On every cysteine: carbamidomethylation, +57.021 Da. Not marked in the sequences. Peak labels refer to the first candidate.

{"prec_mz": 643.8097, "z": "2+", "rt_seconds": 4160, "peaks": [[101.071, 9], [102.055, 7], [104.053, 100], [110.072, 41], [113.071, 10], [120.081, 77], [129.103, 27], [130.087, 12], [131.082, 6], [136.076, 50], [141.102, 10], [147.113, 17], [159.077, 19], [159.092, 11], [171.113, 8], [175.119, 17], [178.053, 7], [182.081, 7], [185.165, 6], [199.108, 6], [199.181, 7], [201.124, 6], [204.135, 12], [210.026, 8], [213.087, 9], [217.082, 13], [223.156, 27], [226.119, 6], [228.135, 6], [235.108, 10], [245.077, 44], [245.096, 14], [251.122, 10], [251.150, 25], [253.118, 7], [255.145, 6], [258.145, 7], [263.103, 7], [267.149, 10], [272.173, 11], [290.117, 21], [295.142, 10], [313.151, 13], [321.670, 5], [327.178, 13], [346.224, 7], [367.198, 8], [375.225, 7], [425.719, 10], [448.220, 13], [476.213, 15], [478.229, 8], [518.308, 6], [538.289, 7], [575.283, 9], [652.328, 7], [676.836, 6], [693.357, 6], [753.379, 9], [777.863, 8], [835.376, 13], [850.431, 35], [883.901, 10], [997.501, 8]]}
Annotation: y1 +K at 147.113 | y3 +VE at 375.225 | y4 +Y at 538.289 | y5 +N at 652.328 | y6 +T at 753.379 | y7 +P at 850.431 | y7 2+ at 425.719 | y8 +F at 997.501 | b2 +TG at 159.077 | b3 +M at 290.117 | y1-H2O at 129.103 | y1-NH3 at 130.087 | y2-H2O at 258.145 | a2 at 131.082 | int. PT-CO at 171.113 | int. PT at 199.108 | int. PTN-H2O at 295.142 | int. PTN at 313.151 | int. PTNY at 476.213 | int. TNYV at 478.229 | int. PTNYV at 575.283 | immonium E at 102.055 | immonium M at 104.053 | immonium F at 120.081 | immonium Y at 136.076
Leading candidate: TGMFPTNYVEK [almost certain, 99%]
Monoisotopic mass: 1285.6013 Da; Mass error: +2.8 ppm; Intensity explained: 52%; Backbone bonds with an ion: 8 of 10; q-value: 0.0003; Observed mass: 1285.605 Da; Residues the ladder does not order: T1-G2, V9-E10

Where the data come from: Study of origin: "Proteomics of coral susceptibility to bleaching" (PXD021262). The sample: organism: Montipora capitata; material: coral tissue and skeletal matrix. Proteins were proteolysed with trypsin. Instrument: Q Exactive (fragmentation by HCD).